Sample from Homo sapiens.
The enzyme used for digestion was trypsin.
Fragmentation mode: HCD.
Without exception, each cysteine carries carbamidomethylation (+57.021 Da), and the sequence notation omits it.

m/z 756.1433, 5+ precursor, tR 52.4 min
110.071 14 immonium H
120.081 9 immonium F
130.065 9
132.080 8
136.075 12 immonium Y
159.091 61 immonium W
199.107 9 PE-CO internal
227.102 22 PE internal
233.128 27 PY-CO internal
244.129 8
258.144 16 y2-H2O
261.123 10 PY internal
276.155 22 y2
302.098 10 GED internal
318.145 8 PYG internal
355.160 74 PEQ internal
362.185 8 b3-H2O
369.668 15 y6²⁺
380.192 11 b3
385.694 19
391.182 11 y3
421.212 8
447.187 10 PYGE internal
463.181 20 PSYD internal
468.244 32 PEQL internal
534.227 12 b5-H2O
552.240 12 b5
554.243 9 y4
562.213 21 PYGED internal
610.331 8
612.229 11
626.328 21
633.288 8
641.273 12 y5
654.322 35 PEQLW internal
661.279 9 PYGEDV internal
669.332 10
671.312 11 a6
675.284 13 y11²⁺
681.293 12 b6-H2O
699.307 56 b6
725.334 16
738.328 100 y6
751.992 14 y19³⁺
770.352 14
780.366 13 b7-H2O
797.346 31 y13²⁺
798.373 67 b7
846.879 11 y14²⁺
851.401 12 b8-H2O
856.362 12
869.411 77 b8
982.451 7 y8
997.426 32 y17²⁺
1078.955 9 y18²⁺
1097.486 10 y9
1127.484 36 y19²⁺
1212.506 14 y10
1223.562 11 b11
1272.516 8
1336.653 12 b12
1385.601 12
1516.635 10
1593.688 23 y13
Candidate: ELHGDFVAPEQLWPYGEDVPFHDDLMPSYDEK selected as M+1 (90%)
PTMs: none; Share of listed intensity explained: 86%; Neutral mass: 3775.680 Da (M+1 peak)